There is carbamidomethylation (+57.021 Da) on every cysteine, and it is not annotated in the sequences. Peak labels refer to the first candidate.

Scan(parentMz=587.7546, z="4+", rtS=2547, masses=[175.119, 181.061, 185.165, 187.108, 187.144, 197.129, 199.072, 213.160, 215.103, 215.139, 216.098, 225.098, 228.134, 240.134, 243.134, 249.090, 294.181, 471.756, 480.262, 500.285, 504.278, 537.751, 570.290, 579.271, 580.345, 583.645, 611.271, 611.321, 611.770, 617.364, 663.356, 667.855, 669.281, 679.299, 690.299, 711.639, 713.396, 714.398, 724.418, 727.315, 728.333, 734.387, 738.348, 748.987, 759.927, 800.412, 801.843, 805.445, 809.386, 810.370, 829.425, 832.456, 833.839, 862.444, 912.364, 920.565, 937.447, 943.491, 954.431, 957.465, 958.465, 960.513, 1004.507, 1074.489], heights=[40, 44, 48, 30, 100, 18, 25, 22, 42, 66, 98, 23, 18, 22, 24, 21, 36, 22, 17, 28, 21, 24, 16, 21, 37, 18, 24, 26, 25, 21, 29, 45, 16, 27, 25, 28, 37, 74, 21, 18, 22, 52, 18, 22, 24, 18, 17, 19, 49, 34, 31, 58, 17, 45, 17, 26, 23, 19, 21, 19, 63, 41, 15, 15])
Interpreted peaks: y2 = 294.181; y3 = 480.262; y5 = 738.348; y6 = 809.386; y7 = 937.447; y8 = 1074.489; y8++ = 537.751; y9++ = 611.271; y13++ = 833.839; y17+++ = 711.639; b2 = 216.098; y9-CH4SO++ = 579.271; y13-CH4SO++ = 801.843; b2-NH3 = 199.072; y9++ M+1 = 611.770
Candidate peptides:
  SQLESHSDQN[Deamidated]M[Oxidation]HQAEEWFK: 0.75
  SQLESHSDQ[Deamidated]NM[Oxidation]HQAEEWFK: 0.15
From protein: Neurofilament medium polypeptide (NEFM, P07197)

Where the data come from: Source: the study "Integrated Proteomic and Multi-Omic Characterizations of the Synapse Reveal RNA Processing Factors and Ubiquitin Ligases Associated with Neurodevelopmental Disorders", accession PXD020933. The study's record names Homo sapiens and Mus musculus. Sample conditions: strain: hiPSC-derived induced neurons; material: induced neurons; time: 3 weeks; extract: postsynaptic density fraction. Cleavage enzyme: trypsin. Peptides were fragmented with HCD and the spectra were recorded on Q Exactive.